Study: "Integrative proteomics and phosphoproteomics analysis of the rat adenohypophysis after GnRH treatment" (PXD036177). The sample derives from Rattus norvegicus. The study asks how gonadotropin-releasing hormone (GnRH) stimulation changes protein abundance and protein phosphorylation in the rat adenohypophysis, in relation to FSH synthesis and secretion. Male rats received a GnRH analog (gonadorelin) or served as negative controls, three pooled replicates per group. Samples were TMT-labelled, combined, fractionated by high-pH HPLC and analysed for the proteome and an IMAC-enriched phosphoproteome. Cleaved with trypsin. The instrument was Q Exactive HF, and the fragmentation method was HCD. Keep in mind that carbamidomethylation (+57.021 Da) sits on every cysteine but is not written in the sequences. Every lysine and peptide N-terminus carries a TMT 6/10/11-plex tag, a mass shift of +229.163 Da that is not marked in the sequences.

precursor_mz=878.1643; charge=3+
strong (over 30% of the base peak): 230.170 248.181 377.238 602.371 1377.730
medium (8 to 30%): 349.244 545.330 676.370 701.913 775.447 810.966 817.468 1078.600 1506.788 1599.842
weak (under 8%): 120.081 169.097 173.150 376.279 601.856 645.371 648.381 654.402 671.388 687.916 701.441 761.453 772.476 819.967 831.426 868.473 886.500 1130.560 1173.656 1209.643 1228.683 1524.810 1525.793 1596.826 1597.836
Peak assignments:
cleaved tag: 230.17
y3+: 602.37
b5+: 817.47
y4+: 701.44
y1+: 376.28
b4+: 654.40
b9+: 1228.68
y5+: 772.48
imm(F): 120.08
Interpretation: PDVLYPSLNIGSFDLAVPEK
Certainty: good
Elemental formula: C117[13C]8H196N24[15N]2O35
Cleavages seen: 7 of 19
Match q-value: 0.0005
Protein: Alpha-1,3/1,6-mannosyltransferase ALG2 (Alg2, A6KJG8)
Protein positions: 196-215
Taxon: Rattus norvegicus
Measured neutral mass: 2631.471 Da
Specificity: one end was not made by the enzyme
Order not fixed by the main ion series: P1-L4, P6-N9, I10-L15, P18-E19